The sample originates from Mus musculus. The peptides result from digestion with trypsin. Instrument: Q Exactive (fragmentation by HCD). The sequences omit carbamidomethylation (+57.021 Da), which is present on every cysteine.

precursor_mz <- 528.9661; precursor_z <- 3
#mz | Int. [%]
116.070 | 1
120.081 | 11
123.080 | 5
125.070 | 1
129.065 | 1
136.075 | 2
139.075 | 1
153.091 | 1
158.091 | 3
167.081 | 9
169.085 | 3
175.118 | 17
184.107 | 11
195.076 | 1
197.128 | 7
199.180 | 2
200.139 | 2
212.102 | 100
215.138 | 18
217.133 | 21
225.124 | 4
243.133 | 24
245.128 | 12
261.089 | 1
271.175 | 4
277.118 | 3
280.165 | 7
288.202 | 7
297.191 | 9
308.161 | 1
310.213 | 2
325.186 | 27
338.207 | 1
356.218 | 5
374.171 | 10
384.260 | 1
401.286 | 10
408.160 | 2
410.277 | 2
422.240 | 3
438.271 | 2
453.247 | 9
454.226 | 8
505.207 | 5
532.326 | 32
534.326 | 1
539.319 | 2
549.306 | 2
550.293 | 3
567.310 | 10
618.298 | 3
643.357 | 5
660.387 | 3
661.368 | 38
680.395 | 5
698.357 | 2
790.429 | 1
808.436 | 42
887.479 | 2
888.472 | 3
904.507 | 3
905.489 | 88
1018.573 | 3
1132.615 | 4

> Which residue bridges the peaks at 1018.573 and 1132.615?
gap=114.042; residue=asparagine (N); residue mass=114.043

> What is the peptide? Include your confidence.
  ELIPNIPFQ(+0.98)MLLR: near certain

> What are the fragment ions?
120.08 [immonium F], 158.09 [y1-NH3], 175.12 [y1], 184.11 [internal PN-CO], 212.10 [internal PN], 215.14 [a2], 217.13 [internal PF-CO], 225.12 [b2-H2O], 243.13 [b2], 245.13 [internal PF], 261.09 [internal Q(+0.98)M], 271.18 [y2-NH3], 277.12 [internal FQ(+0.98)], 288.20 [y2], 325.19 [internal IPN], 338.21 [b3-H2O], 356.22 [b3], 374.17 [internal PFQ(+0.98)], 384.26 [y3-NH3], 401.29 [y3], 408.16 [internal FQ(+0.98)M], 422.24 [internal PNIP], 438.27 [internal LIPN], 453.25 [y7++], 505.21 [internal PFQ(+0.98)M], 532.33 [y4], 539.32 [a5], 549.31 [b5-H2O], 567.31 [b5], 618.30 [internal PFQ(+0.98)ML], 661.37 [y5], 680.40 [b6], 808.44 [y6], 905.49 [y7], 1018.57 [y8], 1132.62 [y9]

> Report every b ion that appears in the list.
b2, b3, b5 and b6.

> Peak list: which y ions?
y1, y2, y3, y4, y5, y6, y7, y8 and y9.